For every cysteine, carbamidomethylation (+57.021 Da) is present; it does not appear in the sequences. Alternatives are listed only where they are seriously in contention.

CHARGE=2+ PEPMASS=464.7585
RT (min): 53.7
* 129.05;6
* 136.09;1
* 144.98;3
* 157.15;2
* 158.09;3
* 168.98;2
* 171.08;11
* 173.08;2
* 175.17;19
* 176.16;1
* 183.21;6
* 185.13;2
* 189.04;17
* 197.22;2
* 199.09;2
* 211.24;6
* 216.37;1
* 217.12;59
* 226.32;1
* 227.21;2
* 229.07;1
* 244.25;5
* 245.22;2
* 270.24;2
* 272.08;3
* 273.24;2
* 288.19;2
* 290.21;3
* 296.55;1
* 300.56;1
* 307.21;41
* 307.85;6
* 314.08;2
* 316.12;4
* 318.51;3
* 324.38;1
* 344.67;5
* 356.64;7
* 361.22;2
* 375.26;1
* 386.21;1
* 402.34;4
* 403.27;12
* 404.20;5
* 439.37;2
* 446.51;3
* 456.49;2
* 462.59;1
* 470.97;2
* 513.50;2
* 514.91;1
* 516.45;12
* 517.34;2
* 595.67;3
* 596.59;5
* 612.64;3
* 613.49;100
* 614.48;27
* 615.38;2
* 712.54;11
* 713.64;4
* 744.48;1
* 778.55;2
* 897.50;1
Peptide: TDVPLLDR (confidence 99%)
Modified residues: none | Formula: C40H69N11O14 | Theoretical neutral mass: 927.5025 Da | Mass error: -0.1 ppm | Cleavages seen: 6 of 7 | Stretches of unproven order: T1-D2
Peak labels: 613.49 (y5), 217.12 (b2), 307.21 (y5 2+), 614.48 (y5 13C), 175.17 (y1), 189.04 (a2), 403.27 (y3), 516.45 (y4), 712.54 (y6), 316.12 (b3), 713.64 (y6 13C), 158.09 (y1-NH3), 290.21 (y2), 199.09 (b2-H2O), 517.34 (y4 13C)

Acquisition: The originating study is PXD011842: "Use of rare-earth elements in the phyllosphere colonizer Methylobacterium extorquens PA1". Species: Methylorubrum extorquens PA1. Recorded for this sample: strain: PA1; material: bacterial cells. The enzyme used for digestion was trypsin. Fragmentation: HCD; instrument: Orbitrap Fusion. Fragment tolerance: 0.5 m/z.